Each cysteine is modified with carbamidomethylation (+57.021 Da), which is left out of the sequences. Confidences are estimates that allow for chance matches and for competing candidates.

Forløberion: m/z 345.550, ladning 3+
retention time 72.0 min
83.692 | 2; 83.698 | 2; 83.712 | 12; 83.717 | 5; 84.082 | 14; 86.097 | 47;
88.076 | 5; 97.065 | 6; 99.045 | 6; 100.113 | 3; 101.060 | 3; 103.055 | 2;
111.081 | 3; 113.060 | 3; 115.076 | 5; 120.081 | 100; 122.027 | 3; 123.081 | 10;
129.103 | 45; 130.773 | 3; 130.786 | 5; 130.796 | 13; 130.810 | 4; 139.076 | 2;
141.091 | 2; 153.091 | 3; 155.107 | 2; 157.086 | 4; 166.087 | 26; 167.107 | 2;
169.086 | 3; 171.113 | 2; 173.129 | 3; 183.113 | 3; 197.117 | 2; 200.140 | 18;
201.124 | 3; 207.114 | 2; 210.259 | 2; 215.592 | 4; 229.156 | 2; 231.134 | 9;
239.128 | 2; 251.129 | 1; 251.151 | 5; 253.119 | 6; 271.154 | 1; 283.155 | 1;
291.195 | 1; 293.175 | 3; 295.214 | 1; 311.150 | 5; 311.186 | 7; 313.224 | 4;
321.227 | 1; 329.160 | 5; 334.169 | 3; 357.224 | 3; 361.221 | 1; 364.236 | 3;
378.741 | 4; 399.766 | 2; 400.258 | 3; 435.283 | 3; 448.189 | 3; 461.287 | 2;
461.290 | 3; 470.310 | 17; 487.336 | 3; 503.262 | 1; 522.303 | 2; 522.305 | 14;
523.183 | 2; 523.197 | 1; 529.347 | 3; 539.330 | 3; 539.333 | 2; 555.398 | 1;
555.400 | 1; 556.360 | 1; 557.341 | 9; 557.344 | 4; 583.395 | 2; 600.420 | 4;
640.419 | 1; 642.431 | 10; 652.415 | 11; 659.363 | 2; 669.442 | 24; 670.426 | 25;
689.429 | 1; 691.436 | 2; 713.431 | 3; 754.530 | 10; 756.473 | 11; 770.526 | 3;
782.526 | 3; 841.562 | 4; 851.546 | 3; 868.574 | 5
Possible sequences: {"KALSRLISF": "confident"}
Modified residues: none | Chemical formula: C48H83N13O12 | Monoisotopic mass: 1033.6284 Da | Bonds covered: 7 of 8 | Protein match: Zinc finger protein 491 (ZNF491, Q8N8L2) | Position in protein: 250-258 | Observed mass: 1033.628 Da | Residues the ladder does not order: K1-A2
Marked peaks: 120.08 immonium F; 86.10 immonium L/I; 166.09 y1; 669.44 b6; 200.14 b2; 470.31 int(LSRL); 84.08 immonium K-NH3; 652.42 b6-NH3; 754.53 a7; 253.12 y2; 313.22 b3; 782.53 b7; 183.11 b2-NH3; 400.26 b4; 539.33 b5-NH3; 357.22 int(LSR); 435.28 b8 2+; 851.55 b8-H2O; 295.21 b3-H2O; 556.36 b5

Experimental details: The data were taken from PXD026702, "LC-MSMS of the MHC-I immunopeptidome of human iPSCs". Sampled organism(s): Homo sapiens. The study profiles MHC class I-presented peptides of human induced pluripotent stem cells to find pluripotency-associated peptides that could serve as shared tumor-specific antigens. Three iPSC lines were analysed either untreated or after interferon gamma treatment to raise MHC-I levels, each in two technical injections. Conditions of this sample: strain: Fibro-iPSC; material: cells; treatment: interferon gamma; dose: 40 ng/mL; time: 72 hours; extract: MHC class I immunoprecipitation (W6/32). Peptides analyzed as is, no protease digest. MS used: Q Exactive HF.